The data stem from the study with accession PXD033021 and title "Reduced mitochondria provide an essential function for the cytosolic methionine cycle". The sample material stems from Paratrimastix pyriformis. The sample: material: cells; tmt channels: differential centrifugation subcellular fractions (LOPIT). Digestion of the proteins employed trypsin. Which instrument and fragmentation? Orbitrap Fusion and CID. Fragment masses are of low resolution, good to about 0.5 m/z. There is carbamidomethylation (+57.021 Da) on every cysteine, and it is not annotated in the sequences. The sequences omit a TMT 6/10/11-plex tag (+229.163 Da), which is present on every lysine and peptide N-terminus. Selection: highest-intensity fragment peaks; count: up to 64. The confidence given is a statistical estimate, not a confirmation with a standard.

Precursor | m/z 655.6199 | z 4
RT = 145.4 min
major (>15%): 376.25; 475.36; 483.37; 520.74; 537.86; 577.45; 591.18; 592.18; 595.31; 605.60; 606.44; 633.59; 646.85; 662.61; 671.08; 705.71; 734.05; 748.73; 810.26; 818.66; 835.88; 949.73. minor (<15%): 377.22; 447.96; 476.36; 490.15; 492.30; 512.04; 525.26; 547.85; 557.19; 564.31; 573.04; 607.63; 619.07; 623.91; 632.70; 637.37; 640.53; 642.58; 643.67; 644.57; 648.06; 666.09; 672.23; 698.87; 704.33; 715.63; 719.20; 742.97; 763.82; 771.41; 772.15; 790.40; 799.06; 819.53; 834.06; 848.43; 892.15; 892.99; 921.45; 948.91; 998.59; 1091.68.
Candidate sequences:
* VVIVGAGSAGLGISDAVCSAMVK, 0.99
Modifications: only the fixed ones
Explained intensity: 34%
Bond coverage: 8 of 22
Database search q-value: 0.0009
From protein: Malic enzyme (PAPYR_8487, A0ABQ8UD51)
Residues: 229-251
Neutral mass: 2618.450 Da
Peaks accounted for:
m/z 376.25: y1+
m/z 377.22: y1+ M+1
m/z 475.36: y2+
m/z 476.36: y2+ M+1
m/z 547.85: y8++
m/z 577.45: b11++
m/z 605.60: y9++ or b12++
m/z 640.53: b4+
m/z 662.61: b13++
m/z 705.71: y11++ or b14++
m/z 734.05: y12++
m/z 790.40: y13++
m/z 799.06: b16++
m/z 998.59: b20-H2O++